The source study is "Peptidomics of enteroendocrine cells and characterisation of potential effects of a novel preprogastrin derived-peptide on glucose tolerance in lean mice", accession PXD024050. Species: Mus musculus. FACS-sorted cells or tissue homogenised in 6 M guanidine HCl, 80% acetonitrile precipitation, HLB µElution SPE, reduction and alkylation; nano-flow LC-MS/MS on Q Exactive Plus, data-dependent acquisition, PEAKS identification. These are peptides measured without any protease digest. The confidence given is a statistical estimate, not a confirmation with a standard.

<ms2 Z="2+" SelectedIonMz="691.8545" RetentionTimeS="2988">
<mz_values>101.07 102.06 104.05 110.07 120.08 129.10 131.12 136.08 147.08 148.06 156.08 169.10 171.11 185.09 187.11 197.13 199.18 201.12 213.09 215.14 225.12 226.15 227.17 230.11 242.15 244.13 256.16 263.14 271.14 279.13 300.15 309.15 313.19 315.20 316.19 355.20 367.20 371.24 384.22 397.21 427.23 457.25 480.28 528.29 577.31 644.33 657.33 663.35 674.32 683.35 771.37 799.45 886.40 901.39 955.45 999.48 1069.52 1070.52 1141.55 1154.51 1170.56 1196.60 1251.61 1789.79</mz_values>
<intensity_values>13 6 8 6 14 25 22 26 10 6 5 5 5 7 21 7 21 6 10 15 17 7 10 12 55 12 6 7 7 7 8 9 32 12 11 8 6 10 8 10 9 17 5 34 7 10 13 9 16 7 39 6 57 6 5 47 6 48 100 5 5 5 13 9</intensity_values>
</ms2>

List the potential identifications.
- LQAALDNEAGGRPA - 99%

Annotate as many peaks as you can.
101.07,imm. Q
102.06,imm. E
169.10,y2-H2O
187.11,y2
225.12,b2-NH3
242.15,b2
256.16,int AAL
271.14,int QAA
300.15,int ALD
313.19,b3
367.20,b4-NH3
384.22,b4
457.25,y5
480.28,b5-NH3
528.29,y6
657.33,y7
771.37,y8
886.40,y9
999.48,y10
1070.52,y11
1141.55,y12
1196.60,b12
1251.61,y13-H2O